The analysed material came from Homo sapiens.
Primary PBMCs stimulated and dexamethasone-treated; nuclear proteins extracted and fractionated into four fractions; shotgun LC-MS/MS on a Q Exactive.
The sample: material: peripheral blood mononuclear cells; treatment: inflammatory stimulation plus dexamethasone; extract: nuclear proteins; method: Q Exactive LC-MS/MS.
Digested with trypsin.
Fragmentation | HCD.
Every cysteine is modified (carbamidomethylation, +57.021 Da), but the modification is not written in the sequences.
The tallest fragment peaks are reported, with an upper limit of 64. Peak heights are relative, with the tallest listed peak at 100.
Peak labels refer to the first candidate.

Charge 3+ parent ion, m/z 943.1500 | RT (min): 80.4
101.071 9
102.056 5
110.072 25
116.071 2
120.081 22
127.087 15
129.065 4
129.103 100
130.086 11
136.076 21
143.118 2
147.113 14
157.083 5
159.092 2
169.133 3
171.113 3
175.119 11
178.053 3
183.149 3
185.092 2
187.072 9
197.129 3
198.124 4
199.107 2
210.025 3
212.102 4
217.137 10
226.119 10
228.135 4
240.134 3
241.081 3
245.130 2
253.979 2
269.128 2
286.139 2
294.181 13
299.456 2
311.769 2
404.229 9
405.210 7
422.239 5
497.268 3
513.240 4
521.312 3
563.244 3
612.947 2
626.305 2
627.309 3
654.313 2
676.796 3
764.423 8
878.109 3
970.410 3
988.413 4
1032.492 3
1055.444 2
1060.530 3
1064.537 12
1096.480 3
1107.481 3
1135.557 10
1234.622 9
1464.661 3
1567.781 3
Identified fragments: Imm-Q (101.071), a1 (102.056), Imm-H (110.072), Imm-F (120.081), int. AG (129.065), y1-18 (129.103), y1-17 (130.086), int. VA-28 (143.118), y1 (147.113), int. VA (171.113), b2 (187.072), b4-17^2 (199.107), int. IN (228.135), b3 (286.139), y2 (294.181), y3-18 (404.229), y3-17 (405.210), y3 (422.239), b5-18 (497.268), y4 (521.312), b10^2 (563.244), b6-18 (626.305), b6-17 (627.309), b12^2 (676.796), y7 (764.423), b9-18 (970.410), b9 (988.413), b19^2 (1032.492), y10 (1064.537), b10-18 (1107.481), y11 (1135.557), y12 (1234.622)
Ranked matches:
1. EGVKTENN(+0.98)DHINLKVAGQDGSVVQFK (55%)
2. EGVKTEN(+0.98)NDHINLKVAGQDGSVVQFK (40%)
Too few site-determining ions to place the modification firmly.
Protein's organism: Homo sapiens